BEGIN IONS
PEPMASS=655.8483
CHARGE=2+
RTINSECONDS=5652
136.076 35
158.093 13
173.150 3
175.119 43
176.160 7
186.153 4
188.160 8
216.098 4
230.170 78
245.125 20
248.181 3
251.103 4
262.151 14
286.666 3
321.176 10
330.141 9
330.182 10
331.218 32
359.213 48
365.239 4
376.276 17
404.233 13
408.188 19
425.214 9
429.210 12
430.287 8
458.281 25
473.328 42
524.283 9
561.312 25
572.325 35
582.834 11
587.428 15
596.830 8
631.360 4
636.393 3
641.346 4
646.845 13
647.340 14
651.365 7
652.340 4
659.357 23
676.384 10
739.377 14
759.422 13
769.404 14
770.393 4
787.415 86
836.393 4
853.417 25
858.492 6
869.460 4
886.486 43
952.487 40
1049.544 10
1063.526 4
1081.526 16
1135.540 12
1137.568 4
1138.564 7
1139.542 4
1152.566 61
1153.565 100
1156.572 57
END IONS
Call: (tmt)-EVNSQVYSR
Assignment confidence: 99%
Also possible: none
Formula: C53[13C]4H92N15[15N]O19; Backbone bonds with an ion: 8 of 8; Source protein: Probable phospholipid-transporting ATPase IIA (ATP9A, O75110); Residues: 133-141; Organism: Homo sapiens; Neutral mass: 1309.682 Da; Order not shown by the fragments: none
Ions assigned:
m/z 787.42: b5
m/z 230.17: cleaved tag
m/z 359.21: b1
m/z 175.12: y1
m/z 886.49: b6
m/z 952.49: y8
m/z 572.33: b3
m/z 136.08: immonium Y
m/z 331.22: a1
m/z 458.28: b2
m/z 853.42: y7
m/z 659.36: b4
m/z 245.13: y2-NH3
m/z 408.19: y3-NH3
m/z 739.38: y6
m/z 769.40: b5-H2O
m/z 262.15: y2
m/z 647.34: parent-NH3²⁺
m/z 759.42: a5
m/z 158.09: y1-NH3
m/z 646.85: parent-H2O²⁺
m/z 429.21: int. VNSQ
m/z 1049.54: b7
m/z 330.14: int. NSQ
m/z 425.21: y3
m/z 524.28: y4
m/z 430.29: a2
m/z 858.49: a6
m/z 641.35: b4-H2O
m/z 251.10: int. YS
m/z 869.46: b6-NH3
m/z 836.39: y7-NH3
m/z 216.10: int. SQ
m/z 631.36: a4
m/z 770.39: b5-NH3
m/z 652.34: y5

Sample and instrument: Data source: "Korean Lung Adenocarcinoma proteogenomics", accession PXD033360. The sample comes from Homo sapiens. Proteogenomic study of lung adenocarcinoma in never-smokers lacking EGFR and ALK alterations, integrating genome, transcriptome and TMT-based proteome and phosphoproteome of tumors and adjacent normal tissue. Tumors were classified into proliferation, immune, angiogenesis and metabolism subgroups with distinct outcomes. Each run is one high-pH fraction of a TMT 10-plex set mixing several patients' samples. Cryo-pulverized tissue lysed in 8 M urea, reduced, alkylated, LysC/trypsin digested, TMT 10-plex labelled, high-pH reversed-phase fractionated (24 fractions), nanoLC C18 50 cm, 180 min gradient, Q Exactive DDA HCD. Sample conditions: material: lung tissue; clinical group: never-smoker lung adenocarcinoma without EGFR or ALK alteration; extract: tryptic peptides, high-pH reversed-phase fraction, global proteome; fraction: 22. The enzyme used for digestion was trypsin. Tandem mass spectra were obtained on Q Exactive by means of HCD fragmentation.